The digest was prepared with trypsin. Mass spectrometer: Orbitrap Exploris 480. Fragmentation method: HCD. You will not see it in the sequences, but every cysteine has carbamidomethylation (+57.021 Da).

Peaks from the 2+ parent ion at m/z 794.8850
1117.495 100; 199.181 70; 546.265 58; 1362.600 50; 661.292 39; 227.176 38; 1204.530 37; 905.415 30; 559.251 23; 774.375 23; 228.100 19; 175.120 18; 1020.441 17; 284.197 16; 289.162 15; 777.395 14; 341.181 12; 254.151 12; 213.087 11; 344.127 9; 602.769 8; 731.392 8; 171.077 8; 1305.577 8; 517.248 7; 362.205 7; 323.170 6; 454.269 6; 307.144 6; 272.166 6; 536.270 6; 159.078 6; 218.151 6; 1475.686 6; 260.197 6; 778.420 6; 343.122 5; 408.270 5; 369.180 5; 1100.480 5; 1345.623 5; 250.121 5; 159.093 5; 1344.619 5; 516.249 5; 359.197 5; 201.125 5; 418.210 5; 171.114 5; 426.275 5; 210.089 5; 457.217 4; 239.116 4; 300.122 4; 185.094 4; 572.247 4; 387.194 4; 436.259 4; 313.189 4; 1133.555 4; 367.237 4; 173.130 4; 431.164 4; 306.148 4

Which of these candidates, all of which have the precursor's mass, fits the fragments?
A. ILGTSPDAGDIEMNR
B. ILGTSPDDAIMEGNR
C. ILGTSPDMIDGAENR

Best fit: C
Number of matched b and y ions: 13 for A, 13 for B and 17 for C.

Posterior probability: 99%
What each peak is:
* 159.078 = int GT
* 171.114 = int LG
* 175.120 = y(1)
* 185.094 = int SP
* 199.181 = a(2)
* 213.087 = int PD
* 227.176 = b(2)
* 284.197 = b(3)
* 289.162 = y(2)
* 300.122 = int SPD
* 344.127 = int PDM
* 367.237 = b(4)-H2O
* 418.210 = y(3)
* 431.164 = int SPDM
* 454.269 = b(5)-H2O
* 546.265 = y(5)
* 559.251 = y(10)^2+
* 602.769 = y(11)^2+
* 661.292 = y(6)
* 774.375 = y(7)
* 905.415 = y(8)
* 1020.441 = y(9)
* 1117.495 = y(10)
* 1204.530 = y(11)
* 1305.577 = y(12)
* 1362.600 = y(13)
* 1475.686 = y(14)